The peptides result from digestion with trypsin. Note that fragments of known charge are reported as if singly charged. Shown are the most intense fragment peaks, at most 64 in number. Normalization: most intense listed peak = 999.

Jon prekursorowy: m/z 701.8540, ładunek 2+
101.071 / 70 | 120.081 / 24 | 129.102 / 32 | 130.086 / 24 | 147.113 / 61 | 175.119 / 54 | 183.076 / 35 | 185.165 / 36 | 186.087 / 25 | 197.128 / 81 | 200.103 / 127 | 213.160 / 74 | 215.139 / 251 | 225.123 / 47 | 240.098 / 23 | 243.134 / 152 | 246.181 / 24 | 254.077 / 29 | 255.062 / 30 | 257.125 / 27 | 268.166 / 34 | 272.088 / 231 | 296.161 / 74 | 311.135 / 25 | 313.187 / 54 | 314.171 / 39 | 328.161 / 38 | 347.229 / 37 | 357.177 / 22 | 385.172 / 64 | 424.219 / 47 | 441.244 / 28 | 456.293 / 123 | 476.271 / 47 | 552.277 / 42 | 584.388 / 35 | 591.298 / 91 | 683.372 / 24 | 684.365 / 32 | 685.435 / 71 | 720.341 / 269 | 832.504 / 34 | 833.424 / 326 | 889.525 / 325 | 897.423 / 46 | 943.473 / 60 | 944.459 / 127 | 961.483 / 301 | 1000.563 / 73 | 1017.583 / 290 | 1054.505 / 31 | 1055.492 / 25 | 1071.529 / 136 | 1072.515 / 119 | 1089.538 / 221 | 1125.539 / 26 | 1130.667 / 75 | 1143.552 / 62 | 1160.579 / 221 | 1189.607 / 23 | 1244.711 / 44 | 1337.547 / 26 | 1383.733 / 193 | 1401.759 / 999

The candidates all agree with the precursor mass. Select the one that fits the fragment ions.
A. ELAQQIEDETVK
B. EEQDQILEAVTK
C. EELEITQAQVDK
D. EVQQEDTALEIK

ELAQQIEDETVK (A).

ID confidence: confident
Interpreted peaks: 147.113 -> y1, 246.181 -> y2, 347.229 -> y3, 476.271 -> y4, 591.298 -> y5, 720.341 -> y6, 833.424 -> y7, 961.483 -> y8, 1089.538 -> y9, 1160.579 -> y10, 243.134 -> b2, 314.171 -> b3, 683.372 -> b6, 129.102 -> y1-H2O, 130.086 -> y1-NH3, 943.473 -> y8-H2O, 944.459 -> y8-NH3, 1071.529 -> y9-H2O, 1072.515 -> y9-NH3, 1143.552 -> y10-NH3, 225.123 -> b2-H2O, 296.161 -> b3-H2O, 424.219 -> b4-H2O, 552.277 -> b5-H2O, 215.139 -> a2, 200.103 -> internal AQ, 257.125 -> internal QQ, 313.187 -> internal LAQ, 328.161 -> internal AQQ, 441.244 -> internal LAQQ, 101.071 -> imm(Q)